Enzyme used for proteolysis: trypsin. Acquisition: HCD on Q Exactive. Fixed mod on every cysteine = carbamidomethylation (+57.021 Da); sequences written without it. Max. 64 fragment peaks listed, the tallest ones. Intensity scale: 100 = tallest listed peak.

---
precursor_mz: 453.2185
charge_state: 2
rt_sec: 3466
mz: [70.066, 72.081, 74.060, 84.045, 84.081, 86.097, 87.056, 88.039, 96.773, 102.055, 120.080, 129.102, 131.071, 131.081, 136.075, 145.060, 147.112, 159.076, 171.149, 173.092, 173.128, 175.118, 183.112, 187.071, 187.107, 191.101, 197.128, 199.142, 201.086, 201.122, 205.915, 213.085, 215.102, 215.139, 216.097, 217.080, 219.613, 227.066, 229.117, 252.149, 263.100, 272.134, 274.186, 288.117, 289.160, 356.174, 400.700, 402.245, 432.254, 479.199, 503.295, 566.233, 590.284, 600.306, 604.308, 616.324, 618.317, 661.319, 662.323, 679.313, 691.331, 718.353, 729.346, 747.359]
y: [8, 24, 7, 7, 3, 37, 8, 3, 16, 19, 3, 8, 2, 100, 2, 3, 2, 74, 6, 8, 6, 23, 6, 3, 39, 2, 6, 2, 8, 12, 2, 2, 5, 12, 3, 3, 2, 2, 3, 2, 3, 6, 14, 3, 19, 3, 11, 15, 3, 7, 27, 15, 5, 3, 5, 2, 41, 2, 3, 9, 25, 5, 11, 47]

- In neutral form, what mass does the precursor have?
  Result 904.422 Da; calc: (m/z − 1.00728) × 2.

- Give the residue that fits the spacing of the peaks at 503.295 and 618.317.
  It works out to 115.022, which fits asparagine (N) with deamidation (residue mass 115.027).

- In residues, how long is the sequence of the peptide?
  Residues: 8.

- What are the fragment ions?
  y1 +R at 175.118, y2 +N at 289.160, y3 +L at 402.245, y4 +T at 503.295, y4²⁺ at 252.149, y5 +N[Deamidated] at 618.317, y6 +E at 747.359, b2 +SA at 159.076, b3 +E at 288.117, y2-NH3 at 272.134, y5-H2O at 600.306, y6-H2O at 729.346, y7-H2O²⁺ at 400.700, a2 at 131.081, int(AE-CO) at 173.092, int(TL-H2O) at 197.128, int(AE) at 201.086, int(TL) at 215.139, int(N[Deamidated]T) at 217.080, imm. T at 74.060, imm. E-H2O at 84.045, imm. L/I at 86.097, imm. N at 87.056, imm. E at 102.055

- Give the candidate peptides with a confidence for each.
  SAEN[Deamidated]TLNR (confidence 99%)

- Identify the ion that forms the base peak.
  At m/z 131.081: a2, corresponding to the first 2 residues (SA), charge 1+, minus CO.